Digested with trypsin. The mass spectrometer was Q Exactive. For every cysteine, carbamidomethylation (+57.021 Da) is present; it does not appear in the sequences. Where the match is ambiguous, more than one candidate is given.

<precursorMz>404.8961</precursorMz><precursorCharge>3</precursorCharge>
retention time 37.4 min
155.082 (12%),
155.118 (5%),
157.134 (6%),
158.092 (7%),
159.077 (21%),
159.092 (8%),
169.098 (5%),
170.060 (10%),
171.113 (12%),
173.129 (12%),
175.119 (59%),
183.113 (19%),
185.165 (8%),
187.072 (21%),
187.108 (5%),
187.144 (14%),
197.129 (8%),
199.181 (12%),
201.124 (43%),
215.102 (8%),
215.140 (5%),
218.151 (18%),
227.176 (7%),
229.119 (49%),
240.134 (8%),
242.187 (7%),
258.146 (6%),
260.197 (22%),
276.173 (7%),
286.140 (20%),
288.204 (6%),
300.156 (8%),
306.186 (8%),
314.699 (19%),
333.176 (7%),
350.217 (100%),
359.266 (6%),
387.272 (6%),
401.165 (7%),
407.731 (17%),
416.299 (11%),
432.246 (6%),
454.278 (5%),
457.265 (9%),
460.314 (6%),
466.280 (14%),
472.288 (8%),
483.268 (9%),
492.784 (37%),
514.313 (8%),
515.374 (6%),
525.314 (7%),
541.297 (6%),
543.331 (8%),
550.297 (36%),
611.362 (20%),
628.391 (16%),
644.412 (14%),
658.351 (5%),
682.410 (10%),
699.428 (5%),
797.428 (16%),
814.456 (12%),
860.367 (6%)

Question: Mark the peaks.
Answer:
y1: 175.119
y5: 628.391
y5²⁺: 314.699
y6: 699.428
y6²⁺: 350.217
y7: 814.456
y7²⁺: 407.731
y8²⁺: 457.265
y9²⁺: 492.784
y10²⁺: 550.297
b2: 229.119
b3: 300.156
y1-NH3: 158.092
y4-NH3: 514.313
y5-NH3: 611.362
y5-NH3²⁺: 306.186
y7-NH3: 797.428
y10-H2O²⁺: 541.297
a2: 201.124
internal DA-CO: 159.077
internal AP: 169.098
internal AV: 171.113
internal DA: 187.072
internal VD-CO: 187.108
internal VD: 215.102
internal DAV: 286.140
internal DAVD: 401.165
internal PTVR: 454.278

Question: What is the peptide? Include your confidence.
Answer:
1) IDAVDAPTVRR, probability 0.99